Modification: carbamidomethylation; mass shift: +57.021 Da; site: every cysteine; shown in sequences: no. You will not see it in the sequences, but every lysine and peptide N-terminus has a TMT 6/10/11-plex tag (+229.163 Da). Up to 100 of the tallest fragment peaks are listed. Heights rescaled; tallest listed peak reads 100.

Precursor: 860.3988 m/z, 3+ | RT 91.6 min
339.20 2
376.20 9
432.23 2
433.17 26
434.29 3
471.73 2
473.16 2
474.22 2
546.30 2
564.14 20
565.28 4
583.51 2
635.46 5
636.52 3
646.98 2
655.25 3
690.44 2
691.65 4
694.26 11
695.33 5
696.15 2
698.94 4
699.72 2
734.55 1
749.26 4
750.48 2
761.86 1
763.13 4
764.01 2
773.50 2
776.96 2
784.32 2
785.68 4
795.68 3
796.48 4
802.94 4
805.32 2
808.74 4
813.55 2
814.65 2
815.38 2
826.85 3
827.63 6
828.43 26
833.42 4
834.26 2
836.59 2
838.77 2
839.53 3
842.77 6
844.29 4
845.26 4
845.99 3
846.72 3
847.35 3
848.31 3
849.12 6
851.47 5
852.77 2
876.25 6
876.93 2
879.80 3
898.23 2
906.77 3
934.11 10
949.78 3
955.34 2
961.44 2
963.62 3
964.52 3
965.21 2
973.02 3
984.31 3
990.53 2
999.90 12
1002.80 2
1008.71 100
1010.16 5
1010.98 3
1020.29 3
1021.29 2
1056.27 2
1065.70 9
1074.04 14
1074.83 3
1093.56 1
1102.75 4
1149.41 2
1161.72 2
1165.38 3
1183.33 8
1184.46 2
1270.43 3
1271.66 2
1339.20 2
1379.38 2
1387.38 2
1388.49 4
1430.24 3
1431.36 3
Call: TTEEDAGSYSCWVDNAMGK (almost certain, 99%)
Modifications: only the fixed ones
Elemental formula: C103[13C]8H169N25[15N]2O39S2
Share of listed intensity explained: 45%
Interpreted peaks: 376.20 [y(1)], 432.23 [b(2)], 433.17 [y(2)], 434.29 [y(2) isotope], 564.14 [y(3)], 565.28 [y(3) isotope], 655.25 [y(9)++], 698.94 [y(10)++], 749.26 [y(5)], 876.25 [b(6)], 999.90 [b(16)-H2O++ or b(16)-NH3++], 1008.71 [b(16)++], 1020.29 [b(8)], 1074.04 [b(17)++], 1183.33 [b(9)], 1184.46 [b(9) isotope], 1270.43 [b(10)]

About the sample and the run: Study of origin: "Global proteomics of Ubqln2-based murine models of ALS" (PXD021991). Species in the dataset: Homo sapiens and Mus musculus. Conditions of this sample: material: hippocampus; tmt channels: Ubqln2 knockout and wild type littermates mixed; method: TMT10-plex SPS-MS3, Orbitrap Fusion; fraction: 1. The proteins had been digested by trypsin. These are CID spectra. Low-resolution MS/MS; allow 0.5 m/z on fragment masses.